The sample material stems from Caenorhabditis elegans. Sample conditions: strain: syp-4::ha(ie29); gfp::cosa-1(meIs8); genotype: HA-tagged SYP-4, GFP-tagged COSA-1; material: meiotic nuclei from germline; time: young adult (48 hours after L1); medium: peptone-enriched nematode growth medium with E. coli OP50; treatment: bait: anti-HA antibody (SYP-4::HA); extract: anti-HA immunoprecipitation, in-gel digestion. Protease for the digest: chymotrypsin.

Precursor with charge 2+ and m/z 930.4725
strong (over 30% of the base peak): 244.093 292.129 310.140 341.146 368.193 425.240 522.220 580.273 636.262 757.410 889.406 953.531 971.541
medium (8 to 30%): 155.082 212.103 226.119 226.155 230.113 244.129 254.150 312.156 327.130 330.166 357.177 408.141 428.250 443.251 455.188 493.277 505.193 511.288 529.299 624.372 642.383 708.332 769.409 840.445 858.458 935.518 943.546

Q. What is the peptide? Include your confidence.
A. ALDKTLDTLPGVNPDQY
How sure: secure, 99%

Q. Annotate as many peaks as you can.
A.
- 310.140: y2 +QY
- 522.220: y4 +PD
- 636.262: y5 +N
- 889.406: y8 +PGV
- 428.250: b4
- 529.299: b5 +T
- 642.383: b6 +L
- 757.410: b7 +D
- 858.458: b8 +T
- 971.541: b9 +L
- 292.129: y2-18
- 408.141: y3-17
- 505.193: y4-17
- 511.288: b5-18
- 624.372: b6-18
- 840.445: b8-18
- 953.531: b9-18
- 943.546: a9
- 155.082: int. PG
- 212.103: int. NP
- 244.093: int. DQ
- 244.129: int. DK
- 254.150: int. PGV
- 312.156: int. TLD-18
- 327.130: int. NPD
- 330.166: int. TLD
- 341.146: int. PDQ
- 368.193: int. PGVN
- 443.251: int. LDTL
- 455.188: int. NPDQ
- 580.273: int. PGVNPD

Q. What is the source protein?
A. Nematode Specific Peptide family (nsph-3.2, Q17633), residues 213 to 229; it is shared, with other genes numbering 1.

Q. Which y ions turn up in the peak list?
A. y2, y4, y5 and y8.

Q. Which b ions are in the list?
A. b4, b5, b6, b7, b8 and b9.

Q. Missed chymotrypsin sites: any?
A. The peptide has 2, after L2 and L6.